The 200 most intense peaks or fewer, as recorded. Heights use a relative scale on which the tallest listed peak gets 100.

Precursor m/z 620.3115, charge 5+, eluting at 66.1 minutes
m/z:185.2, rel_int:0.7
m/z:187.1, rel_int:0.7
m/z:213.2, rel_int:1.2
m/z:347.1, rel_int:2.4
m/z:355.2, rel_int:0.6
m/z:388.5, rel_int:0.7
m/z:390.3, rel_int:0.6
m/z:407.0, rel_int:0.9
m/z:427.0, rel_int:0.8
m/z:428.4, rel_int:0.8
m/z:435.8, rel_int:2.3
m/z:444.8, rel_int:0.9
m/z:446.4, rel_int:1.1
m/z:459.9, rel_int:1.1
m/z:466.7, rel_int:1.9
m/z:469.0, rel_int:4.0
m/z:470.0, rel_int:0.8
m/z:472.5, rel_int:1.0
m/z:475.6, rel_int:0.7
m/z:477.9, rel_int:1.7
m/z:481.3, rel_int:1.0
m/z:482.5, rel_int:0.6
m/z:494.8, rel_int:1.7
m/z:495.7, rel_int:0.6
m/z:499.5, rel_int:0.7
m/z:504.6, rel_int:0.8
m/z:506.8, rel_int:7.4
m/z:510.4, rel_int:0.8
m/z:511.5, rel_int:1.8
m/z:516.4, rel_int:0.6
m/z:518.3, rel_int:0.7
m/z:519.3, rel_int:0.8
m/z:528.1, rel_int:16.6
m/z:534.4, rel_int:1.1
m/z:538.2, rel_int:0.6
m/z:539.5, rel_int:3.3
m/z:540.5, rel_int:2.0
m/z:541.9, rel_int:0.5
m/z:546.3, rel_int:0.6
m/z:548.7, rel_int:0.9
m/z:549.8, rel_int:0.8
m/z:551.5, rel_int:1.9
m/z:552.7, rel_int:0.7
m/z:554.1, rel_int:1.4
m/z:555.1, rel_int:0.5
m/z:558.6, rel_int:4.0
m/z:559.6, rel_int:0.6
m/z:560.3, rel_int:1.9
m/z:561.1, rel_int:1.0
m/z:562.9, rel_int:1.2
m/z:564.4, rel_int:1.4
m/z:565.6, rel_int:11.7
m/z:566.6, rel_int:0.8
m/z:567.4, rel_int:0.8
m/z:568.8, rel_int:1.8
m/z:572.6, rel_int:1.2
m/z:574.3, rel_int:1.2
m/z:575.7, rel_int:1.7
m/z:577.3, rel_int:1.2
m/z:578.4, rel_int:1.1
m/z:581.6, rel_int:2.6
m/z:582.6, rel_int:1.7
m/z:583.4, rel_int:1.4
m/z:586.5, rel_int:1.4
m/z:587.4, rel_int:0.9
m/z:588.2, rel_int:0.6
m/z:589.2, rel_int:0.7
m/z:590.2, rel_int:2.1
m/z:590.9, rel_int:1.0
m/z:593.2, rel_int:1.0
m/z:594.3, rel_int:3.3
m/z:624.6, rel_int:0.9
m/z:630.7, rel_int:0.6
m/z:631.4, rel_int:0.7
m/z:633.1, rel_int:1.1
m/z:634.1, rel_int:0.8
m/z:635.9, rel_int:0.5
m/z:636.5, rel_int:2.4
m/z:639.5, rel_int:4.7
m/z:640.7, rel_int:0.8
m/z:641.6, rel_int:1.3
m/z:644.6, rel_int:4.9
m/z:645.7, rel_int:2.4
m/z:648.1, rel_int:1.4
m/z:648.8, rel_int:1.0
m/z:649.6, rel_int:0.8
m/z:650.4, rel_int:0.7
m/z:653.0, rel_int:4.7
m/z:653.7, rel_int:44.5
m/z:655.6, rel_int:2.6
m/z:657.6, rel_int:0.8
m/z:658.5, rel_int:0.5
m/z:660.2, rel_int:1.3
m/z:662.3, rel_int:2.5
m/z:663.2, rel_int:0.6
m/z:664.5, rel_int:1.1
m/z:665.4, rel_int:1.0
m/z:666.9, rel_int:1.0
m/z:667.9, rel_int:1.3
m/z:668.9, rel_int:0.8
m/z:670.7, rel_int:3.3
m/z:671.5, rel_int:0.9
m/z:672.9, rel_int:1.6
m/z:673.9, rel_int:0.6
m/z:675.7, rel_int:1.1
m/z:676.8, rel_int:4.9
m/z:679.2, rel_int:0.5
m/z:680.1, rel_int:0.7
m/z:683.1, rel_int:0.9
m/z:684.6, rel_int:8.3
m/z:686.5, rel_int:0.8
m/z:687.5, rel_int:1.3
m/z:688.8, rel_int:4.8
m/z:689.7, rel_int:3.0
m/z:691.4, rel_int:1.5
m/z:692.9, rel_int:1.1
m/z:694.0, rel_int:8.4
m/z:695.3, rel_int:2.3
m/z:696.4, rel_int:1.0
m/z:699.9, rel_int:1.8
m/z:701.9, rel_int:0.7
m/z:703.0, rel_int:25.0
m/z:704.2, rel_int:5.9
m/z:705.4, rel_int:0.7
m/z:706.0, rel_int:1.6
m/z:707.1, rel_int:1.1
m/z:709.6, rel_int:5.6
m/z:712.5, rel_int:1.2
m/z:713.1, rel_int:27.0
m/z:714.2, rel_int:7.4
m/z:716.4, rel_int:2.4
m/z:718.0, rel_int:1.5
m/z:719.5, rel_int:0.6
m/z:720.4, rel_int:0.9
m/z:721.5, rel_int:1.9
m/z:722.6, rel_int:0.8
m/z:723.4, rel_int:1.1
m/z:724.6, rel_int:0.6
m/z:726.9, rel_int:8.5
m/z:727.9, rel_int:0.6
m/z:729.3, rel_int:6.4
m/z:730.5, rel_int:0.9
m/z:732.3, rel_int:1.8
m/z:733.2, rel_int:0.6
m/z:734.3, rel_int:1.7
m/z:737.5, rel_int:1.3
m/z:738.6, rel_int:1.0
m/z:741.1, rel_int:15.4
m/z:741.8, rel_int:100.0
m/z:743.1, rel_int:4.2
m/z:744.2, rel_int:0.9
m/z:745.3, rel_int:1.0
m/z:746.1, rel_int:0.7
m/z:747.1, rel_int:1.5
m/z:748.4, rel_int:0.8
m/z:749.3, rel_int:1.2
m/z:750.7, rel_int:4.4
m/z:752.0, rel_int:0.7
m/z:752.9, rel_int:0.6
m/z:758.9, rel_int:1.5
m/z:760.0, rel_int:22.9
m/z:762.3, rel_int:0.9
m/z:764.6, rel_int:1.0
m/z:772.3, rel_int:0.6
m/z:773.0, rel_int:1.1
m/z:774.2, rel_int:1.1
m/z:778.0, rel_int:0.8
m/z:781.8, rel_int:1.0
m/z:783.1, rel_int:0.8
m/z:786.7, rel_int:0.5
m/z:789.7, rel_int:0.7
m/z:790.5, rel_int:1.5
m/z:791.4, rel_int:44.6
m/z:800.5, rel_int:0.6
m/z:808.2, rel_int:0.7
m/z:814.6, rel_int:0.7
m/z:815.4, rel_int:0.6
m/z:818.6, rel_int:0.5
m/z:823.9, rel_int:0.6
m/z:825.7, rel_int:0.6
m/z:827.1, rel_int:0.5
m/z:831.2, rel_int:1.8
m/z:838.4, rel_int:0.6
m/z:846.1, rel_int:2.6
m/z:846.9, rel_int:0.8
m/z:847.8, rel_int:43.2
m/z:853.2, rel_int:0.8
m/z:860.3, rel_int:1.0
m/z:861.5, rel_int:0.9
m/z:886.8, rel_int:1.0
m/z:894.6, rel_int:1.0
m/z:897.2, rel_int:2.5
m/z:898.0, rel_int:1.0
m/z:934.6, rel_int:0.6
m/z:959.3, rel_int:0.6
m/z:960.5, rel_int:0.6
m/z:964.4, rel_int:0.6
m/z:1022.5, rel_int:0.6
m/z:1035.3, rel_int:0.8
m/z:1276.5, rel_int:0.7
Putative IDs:
1. DAC(cam)VKTC(cam)EAGNVVIVGGGDTATVAKKYGKE, very likely
Modifications: carbamidomethylation on C3 and carbamidomethylation on C7
Elemental formula: C130H217N37O46S2
Calculated mass: 3096.5220 Da
Error: -0.3 ppm
Matched intensity: 45%
Bonds covered: 7 of 29
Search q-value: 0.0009
Order taken from the database: D1-C3, V4-V12, G18-E30
Annotation: 347.1 is b3, 528.1 is y16^3, 565.6 is y17^3, 653.7 is b12^2, 684.6 is y13^2, 694.0 is b13-H2O^2, 703.0 is b13^2, 713.1 is y14^2, 741.8 is y15^2, 847.8 is y17^2, 897.2 is y18^2

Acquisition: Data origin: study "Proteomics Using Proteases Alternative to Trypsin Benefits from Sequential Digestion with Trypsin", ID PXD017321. Taxon: Schizosaccharomyces pombe OY26. The sample: strain: oy26; material: whole cell lysate; extract: in-gel digest with AspN. Proteins were cut into peptides with Asp-N. Acquired on LTQ Orbitrap Elite with CID. Fragment m/z values are accurate only to about 0.5.